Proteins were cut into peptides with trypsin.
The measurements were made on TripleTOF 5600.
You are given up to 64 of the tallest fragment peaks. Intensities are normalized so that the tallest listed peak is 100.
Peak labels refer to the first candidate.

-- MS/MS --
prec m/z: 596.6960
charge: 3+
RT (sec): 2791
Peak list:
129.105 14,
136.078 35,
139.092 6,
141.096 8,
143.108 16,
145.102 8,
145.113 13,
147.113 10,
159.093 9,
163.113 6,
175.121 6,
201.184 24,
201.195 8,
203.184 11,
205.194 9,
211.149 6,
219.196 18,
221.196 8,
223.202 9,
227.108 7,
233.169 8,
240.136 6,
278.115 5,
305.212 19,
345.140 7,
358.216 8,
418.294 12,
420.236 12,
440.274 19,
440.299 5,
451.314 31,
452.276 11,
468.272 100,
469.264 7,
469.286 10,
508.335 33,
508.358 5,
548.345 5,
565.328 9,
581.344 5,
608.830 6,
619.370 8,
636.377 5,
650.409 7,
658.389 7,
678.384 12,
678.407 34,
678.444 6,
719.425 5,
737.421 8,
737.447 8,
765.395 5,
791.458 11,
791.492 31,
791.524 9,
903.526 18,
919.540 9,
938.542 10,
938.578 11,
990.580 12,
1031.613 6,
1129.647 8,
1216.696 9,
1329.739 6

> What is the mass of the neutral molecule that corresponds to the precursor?
Mass (neutral) 1787.066 Da, computed as (m/z − 1.00728) × 3.

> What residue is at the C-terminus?
That is lysine (K).

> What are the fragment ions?
305.21 is cleaved tag | 440.27 is a(1) | 451.31 is y(1) | 468.27 is b(1) | 508.34 is y(2) | 565.33 is b(2) | 619.37 is y(3)-NH3 | 650.41 is a(3) | 678.41 is b(3) | 719.43 is y(4)-H2O | 737.45 is y(4) | 791.49 is b(4)

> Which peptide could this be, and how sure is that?
  (itraq8)-YPILFLTQGK(itraq8) [0.99]

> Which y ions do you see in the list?
y1, y2 and y4.

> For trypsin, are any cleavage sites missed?
It has none.